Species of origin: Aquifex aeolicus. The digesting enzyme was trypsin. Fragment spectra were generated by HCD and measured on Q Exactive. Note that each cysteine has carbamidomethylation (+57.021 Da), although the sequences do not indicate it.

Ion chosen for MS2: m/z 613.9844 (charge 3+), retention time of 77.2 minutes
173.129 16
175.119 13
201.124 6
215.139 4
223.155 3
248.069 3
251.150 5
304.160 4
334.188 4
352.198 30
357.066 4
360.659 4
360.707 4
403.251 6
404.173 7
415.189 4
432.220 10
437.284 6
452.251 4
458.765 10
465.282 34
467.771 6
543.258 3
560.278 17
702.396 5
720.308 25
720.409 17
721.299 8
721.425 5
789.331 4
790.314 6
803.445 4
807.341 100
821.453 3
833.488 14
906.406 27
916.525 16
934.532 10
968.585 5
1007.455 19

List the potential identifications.
1. ITHIPTGITVSCQQER: high

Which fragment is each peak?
[(173.129, "TV-CO internal"), (175.119, "y1"), (201.124, "TV internal"), (215.139, "b2"), (223.155, "HI-CO internal"), (248.069, "SC internal"), (251.150, "HI internal"), (304.160, "y2"), (334.188, "b3-H2O"), (352.198, "b3"), (360.659, "y5²⁺"), (360.707, "b7²⁺"), (404.173, "y6²⁺"), (415.189, "y3-NH3"), (432.220, "y3"), (437.284, "a4"), (458.765, "b9-H2O²⁺"), (465.282, "b4"), (467.771, "b9²⁺"), (560.278, "y4"), (702.396, "b7-H2O"), (720.308, "y5"), (720.409, "b7"), (789.331, "y6-H2O"), (790.314, "y6-NH3"), (807.341, "y6"), (833.488, "b8"), (906.406, "y7"), (916.525, "b9-H2O"), (934.532, "b9"), (1007.455, "y8")]

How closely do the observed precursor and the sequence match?
Taking 613.9842 as the calculated m/z, the error equals +0.3 ppm.